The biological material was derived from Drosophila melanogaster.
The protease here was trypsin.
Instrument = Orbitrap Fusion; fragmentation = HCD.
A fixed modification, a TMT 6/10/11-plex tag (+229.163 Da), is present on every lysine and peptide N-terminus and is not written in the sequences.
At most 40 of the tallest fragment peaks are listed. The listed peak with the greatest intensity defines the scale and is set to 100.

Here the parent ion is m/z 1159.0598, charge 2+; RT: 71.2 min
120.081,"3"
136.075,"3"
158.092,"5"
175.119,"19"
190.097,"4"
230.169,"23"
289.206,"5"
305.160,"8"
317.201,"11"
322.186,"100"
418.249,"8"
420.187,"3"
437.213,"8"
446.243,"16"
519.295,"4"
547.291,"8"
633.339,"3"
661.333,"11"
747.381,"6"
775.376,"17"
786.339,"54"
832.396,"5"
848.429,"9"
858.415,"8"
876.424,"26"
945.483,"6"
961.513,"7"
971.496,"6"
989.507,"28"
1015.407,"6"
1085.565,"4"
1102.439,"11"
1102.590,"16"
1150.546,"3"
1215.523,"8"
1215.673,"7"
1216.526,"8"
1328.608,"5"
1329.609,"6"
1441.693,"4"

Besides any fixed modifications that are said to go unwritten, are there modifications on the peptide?
No modification to report.

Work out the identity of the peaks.
175.119 (y1 +R), 322.186 (y2 +F), 437.213 (y3 +D), 786.339 (y6 +GYE), 1015.407 (y9 +GGD), 1102.439 (y10 +S), 1215.523 (y11 +I), 1328.608 (y12 +I), 1441.693 (y13 +L), 317.201 (b1 +S), 446.243 (b2 +E), 547.291 (b3 +T), 661.333 (b4 +N), 775.376 (b5 +N), 876.424 (b6 +T), 989.507 (b7 +L), 1102.590 (b8 +I), 1215.673 (b9 +I), 158.092 (y1-NH3), 305.160 (y2-NH3), 420.187 (y3-NH3), 858.415 (b6-H2O), 971.496 (b7-H2O), 1085.565 (b8-NH3), 289.206 (a1), 418.249 (a2), 519.295 (a3), 633.339 (a4), 747.381 (a5), 848.429 (a6), 961.513 (a7), 1150.546 (p-NH3(2+)), 120.081 (Imm-F), 136.075 (Imm-Y), 230.169 (cleaved tag), 1216.526 (y11 M+1), 1329.609 (y12 M+1)

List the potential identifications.
SETNNTLIISGGDGYEDFR (99%)

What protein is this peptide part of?
Uncharacterized protein, isoform C (CG14318, A0A0B4K6L3), residues 2476 to 2494; the same sequence is also encoded elsewhere (other genes: 1).

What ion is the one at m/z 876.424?
m/z 876.424, ion b6, the first 6 residues (SETNNT), charge 1+.